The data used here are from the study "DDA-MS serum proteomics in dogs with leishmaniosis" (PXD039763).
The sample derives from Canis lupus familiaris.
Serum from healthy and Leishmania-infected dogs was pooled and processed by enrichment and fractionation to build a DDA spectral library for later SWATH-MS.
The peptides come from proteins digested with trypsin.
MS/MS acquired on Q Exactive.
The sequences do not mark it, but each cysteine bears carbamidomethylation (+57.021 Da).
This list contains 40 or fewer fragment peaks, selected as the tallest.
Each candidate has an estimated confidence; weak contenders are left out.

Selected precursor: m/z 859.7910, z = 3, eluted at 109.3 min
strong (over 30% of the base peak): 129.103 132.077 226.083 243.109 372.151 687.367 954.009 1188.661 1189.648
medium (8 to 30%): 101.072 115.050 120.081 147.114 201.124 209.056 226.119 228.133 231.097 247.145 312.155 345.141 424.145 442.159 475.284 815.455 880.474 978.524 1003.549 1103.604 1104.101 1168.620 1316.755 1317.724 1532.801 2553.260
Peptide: NQESLVFVQTDKPIYKPDQTVK (prob. 99%)
Theoretical neutral mass: 2576.3486 Da
Error: +1.0 ppm
Explained intensity: 73%
Backbone bonds with an ion: 12 of 21
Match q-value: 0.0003
Taxon: Canis lupus
Neutral mass: 2576.351 Da
Residues whose order the peaks leave open: N1-Q2, S4-L5, V8-D11, P13-I14, P17-D18, Q19-V21
Fragment matches: 147.114 = y1, 475.284 = y4, 687.367 = y6, 815.455 = y7, 978.524 = y8, 1188.661 = y10, 1316.755 = y11, 880.474 = y15²⁺, 954.009 = y16²⁺, 1003.549 = y17²⁺, 1103.604 = y19²⁺, 243.109 = b2, 372.151 = b3, 129.103 = y1-H2O, 226.083 = b2-NH3, 442.159 = b4-NH3, 201.124 = int(SL), 228.133 = int(VQ), 247.145 = int(VF), 345.141 = int(QES), 101.072 = immonium Q, 120.081 = immonium F, 1104.101 = y19²⁺ M+1